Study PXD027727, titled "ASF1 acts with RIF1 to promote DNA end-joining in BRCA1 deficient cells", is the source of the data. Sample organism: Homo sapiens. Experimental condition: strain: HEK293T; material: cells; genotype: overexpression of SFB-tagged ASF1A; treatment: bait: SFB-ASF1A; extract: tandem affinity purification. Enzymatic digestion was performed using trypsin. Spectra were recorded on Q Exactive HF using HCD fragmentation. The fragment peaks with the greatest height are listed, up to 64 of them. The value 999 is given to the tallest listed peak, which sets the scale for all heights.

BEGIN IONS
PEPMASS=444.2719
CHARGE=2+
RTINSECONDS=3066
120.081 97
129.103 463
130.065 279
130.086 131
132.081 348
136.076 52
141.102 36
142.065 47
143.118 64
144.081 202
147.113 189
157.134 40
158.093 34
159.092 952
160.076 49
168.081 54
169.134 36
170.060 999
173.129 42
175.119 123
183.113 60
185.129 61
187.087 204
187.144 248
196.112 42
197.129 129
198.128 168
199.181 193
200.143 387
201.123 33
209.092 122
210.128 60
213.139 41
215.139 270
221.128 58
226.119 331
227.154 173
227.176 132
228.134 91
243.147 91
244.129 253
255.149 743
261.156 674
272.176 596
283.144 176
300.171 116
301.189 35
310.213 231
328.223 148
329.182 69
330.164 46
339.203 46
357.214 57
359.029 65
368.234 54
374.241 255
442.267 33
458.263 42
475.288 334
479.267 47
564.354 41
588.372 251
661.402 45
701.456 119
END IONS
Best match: WLITLNK (99%)
Mods: none
Monoisotopic mass: 886.5276 Da
Error: +1.8 ppm
Matched intensity: 43%
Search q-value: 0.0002
Precursor neutral mass: 886.529 Da
Stretches of unproven order: none
Assigned peaks:
- immonium W, 159.09
- y2+, 261.16
- a2+, 272.18
- y1-H2O+, 129.10
- y4+, 475.29
- y3+, 374.24
- y2-NH3+, 244.13
- y5+, 588.37
- internal-LIT-H2O, 310.21
- y1+, 147.11
- internal-LIT, 328.22
- y1-NH3+, 130.09
- y6+, 701.46
- b2+, 300.17
- y2-H2O+, 243.15
- internal-TLN, 329.18
- y3-NH3+, 357.21
- y4-NH3+, 458.26
- internal-ITLN, 442.27